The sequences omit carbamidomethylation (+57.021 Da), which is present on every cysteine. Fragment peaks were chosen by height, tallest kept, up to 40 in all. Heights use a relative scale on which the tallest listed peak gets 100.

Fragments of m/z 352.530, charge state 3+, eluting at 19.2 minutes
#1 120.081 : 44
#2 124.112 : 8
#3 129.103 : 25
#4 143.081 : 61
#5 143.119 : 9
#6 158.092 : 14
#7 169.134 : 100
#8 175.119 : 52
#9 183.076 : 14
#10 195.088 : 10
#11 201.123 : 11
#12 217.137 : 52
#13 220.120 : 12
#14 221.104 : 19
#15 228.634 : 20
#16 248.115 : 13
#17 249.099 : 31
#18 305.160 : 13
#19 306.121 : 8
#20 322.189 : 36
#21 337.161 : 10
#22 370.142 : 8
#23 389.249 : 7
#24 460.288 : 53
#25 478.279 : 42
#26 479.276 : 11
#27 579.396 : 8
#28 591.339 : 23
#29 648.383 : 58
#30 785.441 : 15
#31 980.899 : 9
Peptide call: AAQHGIGVFR, firm
Mods: none | Chemical formula: C47H74N16O12 | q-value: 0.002 | Residues the ladder does not order: G5-I6, G7-V8
Peaks accounted for:
ion	m/z
immonium F	120.081
b2	143.081
y1-NH3	158.092
y1	175.119
int(HG)	195.088
y2-NH3	305.160
y2	322.189
int(AQH)	337.161
y4	478.279
y6	648.383
y7	785.441

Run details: Cleaved with trypsin. The measurements used Q Exactive HF as the mass spectrometer and HCD for fragmentation.